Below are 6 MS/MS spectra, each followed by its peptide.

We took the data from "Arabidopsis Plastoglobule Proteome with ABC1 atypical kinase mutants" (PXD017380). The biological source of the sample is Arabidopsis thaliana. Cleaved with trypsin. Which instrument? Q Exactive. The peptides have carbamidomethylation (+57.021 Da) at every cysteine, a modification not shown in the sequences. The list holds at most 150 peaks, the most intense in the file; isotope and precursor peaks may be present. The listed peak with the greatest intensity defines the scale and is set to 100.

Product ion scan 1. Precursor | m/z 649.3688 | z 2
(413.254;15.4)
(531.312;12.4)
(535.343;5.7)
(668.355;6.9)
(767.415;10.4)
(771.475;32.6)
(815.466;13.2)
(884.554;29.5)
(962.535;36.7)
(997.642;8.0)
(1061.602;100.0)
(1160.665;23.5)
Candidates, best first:
1. HVVFGQVVKGLD [99%]
Taxon: Arabidopsis thaliana | Measured neutral mass: 1296.723 Da
Fragment assignments: y10 at 1061.602, y9 at 962.535, y11 at 1160.665, y8 at 815.466, y5 at 531.312, b7 at 767.415, b6 at 668.355

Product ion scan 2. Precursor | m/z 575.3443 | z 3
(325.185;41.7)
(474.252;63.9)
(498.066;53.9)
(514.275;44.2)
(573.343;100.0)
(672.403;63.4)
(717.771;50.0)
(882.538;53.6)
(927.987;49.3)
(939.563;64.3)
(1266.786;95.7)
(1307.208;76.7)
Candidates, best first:
1. FVPNITIGPLVVDALR [90%]
Taxon: Arabidopsis thaliana | Measured neutral mass: 1723.011 Da
Fragment assignments: y5 at 573.343, y12 at 1266.786, y9 at 939.563, y6 at 672.403, y8 at 882.538, int PNI at 325.185

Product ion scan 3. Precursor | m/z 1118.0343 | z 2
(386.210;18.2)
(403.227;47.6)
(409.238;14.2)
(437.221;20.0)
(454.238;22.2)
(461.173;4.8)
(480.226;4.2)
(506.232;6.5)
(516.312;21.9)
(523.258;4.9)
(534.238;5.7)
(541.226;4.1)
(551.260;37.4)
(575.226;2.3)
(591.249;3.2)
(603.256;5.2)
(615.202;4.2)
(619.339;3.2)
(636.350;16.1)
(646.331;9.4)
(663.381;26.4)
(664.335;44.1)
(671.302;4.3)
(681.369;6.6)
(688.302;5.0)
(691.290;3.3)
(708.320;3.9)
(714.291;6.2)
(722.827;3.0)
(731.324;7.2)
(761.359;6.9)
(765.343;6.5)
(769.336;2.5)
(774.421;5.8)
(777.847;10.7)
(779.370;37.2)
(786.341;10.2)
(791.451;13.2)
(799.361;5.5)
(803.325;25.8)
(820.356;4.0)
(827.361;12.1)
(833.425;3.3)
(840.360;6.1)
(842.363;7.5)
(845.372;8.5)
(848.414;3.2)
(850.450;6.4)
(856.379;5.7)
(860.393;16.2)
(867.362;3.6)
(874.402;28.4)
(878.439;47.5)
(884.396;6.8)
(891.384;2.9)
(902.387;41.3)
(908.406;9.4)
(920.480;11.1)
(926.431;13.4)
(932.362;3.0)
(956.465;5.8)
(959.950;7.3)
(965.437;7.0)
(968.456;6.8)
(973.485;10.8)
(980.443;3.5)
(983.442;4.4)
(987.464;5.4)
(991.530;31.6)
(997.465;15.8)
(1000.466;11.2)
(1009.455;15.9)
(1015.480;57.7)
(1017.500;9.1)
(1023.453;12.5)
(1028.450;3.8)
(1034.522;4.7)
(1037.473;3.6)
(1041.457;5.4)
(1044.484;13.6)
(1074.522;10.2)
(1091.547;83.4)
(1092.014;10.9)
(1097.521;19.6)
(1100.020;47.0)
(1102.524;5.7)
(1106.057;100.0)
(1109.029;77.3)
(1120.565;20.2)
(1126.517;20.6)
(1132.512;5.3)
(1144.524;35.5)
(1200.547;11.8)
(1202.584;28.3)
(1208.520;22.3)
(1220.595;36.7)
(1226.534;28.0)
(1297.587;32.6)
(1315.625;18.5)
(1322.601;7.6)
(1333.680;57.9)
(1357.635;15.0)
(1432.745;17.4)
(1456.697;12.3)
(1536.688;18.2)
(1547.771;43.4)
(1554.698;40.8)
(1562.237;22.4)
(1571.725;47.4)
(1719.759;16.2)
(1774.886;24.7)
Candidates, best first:
1. LGEHNIDVLEGNEQFINAAK with an aluminium ion in place of three protons (+23.958 Da) (unlocalised) [90%]
Taxon: Sus scrofa | Measured neutral mass: 2234.054 Da
Fragment assignments: y10 at 1091.547, precursor-H2O++ at 1109.029, y12 at 1333.680, b9 at 1015.480, y4 at 403.227, y14 at 1547.771, b8 at 902.387, b14-H2O at 1554.698, y11 at 1220.595, b10 at 1144.524, b12-H2O at 1297.587, a8 at 874.402, y11-H2O at 1202.584, y6 at 663.381, b7 at 803.325, y16 at 1774.886, y5 at 516.312, b10-H2O at 1126.517, y4-NH3 at 386.210, y13 at 1432.745, b15++ at 860.393, b15 at 1719.759, b18++ at 1009.455, b9-H2O at 997.465, y7 at 791.451, b18-H2O++ at 1000.466, y8 at 920.480, b14-H2O++ at 777.847, y10-NH3 at 1074.522, b16-NH3++ at 908.406, y9-NH3 at 1017.500, b17-NH3++ at 965.437, b8-H2O at 884.396, b13-NH3++ at 714.291, y17++ at 956.465, y7-NH3 at 774.421, b6 at 688.302, b4 at 461.173, y9 at 1034.522, b13++ at 722.827, b5 at 575.226

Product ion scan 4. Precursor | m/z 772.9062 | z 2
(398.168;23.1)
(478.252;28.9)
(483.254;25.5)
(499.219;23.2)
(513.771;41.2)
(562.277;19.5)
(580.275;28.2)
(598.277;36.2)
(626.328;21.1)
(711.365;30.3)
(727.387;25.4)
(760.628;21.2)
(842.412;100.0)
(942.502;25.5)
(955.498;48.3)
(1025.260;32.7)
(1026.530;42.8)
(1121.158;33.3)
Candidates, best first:
1. DPNATVIMLATGTGIA [90%]
Measured neutral mass: 1543.798 Da
Fragment assignments: b8 at 842.412, b9 at 955.498, b10 at 1026.530, b6 at 598.277, b7 at 711.365, b6-H2O at 580.275, int PNATV at 483.254, b5 at 499.219, b4 at 398.168

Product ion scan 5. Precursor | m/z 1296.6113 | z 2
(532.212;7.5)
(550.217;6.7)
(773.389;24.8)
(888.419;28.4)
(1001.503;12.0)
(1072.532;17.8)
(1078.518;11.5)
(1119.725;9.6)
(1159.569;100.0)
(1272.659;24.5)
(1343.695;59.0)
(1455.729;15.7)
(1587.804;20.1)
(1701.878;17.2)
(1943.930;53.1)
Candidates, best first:
1. VTM(ox)SDVDELNEAISALDGQNLEGR [90%]
Measured neutral mass: 2591.208 Da
Fragment assignments: y11 at 1159.569, y13 at 1343.695, y18 at 1943.930, y8 at 888.419, y7 at 773.389, y12 at 1272.659, y10 at 1072.532, y14-NH3 at 1455.729, y9 at 1001.503, b5-H2O at 532.212, b5 at 550.217

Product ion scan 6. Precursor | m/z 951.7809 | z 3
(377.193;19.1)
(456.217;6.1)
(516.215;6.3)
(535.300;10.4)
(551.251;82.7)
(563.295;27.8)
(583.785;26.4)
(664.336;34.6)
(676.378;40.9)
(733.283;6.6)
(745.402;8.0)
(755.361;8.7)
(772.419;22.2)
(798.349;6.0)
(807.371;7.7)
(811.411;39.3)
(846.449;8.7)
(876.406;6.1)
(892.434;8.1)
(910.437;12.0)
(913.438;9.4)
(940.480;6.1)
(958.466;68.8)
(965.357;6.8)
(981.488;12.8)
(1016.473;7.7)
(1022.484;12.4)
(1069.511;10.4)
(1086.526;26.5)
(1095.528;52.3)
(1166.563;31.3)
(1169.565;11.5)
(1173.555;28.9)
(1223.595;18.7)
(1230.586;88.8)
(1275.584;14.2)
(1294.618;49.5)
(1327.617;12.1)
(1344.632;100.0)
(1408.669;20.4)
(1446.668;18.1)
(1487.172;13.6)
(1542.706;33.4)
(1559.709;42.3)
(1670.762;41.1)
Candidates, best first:
1. HTGPGILSM(ox)ANAGANTNGSQFFICTE(me)K [85%]
Taxon: Arabidopsis thaliana | Measured neutral mass: 2852.321 Da
Fragment assignments: y11 at 1344.632, y10 at 1230.586, y4 at 551.251, y7 at 958.466, b11 at 1095.528, b14 at 1294.618, y13 at 1559.709, y15-NH3 at 1670.762, b7 at 676.378, y6 at 811.411, y5 at 664.336, y13-NH3 at 1542.706, b12 at 1166.563, y9 at 1173.555, b6 at 563.295, y8 at 1086.526, b12++ at 583.785, b15 at 1408.669, b13 at 1223.595, b10 at 981.488, y11-NH3 at 1327.617, b9 at 910.437, a6 at 535.300, y8-NH3 at 1069.511, b9-CH4SO at 846.449, b16++ at 755.361, b9-H2O at 892.434, b8-H2O at 745.402, y14-NH3++ at 807.371